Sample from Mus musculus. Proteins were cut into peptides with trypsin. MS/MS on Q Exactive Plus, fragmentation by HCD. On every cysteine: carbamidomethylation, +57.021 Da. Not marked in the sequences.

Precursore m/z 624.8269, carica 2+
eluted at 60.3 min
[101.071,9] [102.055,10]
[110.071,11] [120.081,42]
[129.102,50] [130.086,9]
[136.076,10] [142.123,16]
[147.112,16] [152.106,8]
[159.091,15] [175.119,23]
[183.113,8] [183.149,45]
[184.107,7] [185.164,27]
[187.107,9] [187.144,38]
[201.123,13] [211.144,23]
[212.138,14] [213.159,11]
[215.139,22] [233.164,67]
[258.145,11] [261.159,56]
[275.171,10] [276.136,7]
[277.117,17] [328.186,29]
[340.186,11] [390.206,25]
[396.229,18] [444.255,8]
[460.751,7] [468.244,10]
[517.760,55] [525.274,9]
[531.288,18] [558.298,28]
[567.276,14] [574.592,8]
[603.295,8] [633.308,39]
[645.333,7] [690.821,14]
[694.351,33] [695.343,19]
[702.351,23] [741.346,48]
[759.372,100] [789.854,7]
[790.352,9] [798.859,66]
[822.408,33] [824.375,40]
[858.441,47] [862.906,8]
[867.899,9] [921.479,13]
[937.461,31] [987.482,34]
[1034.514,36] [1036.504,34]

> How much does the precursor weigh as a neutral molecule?
Result 1247.639 Da; calc: (m/z − 1.00728) × 2.

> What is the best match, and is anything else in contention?
LTPLEQYEQK [very strong]

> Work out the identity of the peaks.
  147.11 y1 +K
  275.17 y2 +Q
  567.28 y4 +YE
  824.38 y6 +EQ
  937.46 y7 +L
  1034.51 y8 +P
  517.76 y8 2+
  215.14 b2 +LT
  129.10 y1-H2O
  130.09 y1-NH3
  258.15 y2-NH3
  187.14 a2
  340.19 PLE internal
  468.24 PLEQ internal
  101.07 imm(Q)
  102.06 imm(E)
  136.08 imm(Y)

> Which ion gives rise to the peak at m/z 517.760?
At m/z 517.760 the ion is y8 2+, which denotes the last 8 residues (PLEQYEQK), charge 2+.

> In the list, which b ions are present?
b2.

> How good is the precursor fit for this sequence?
The mass error is -0.4 ppm, as the calculated m/z is 624.8272.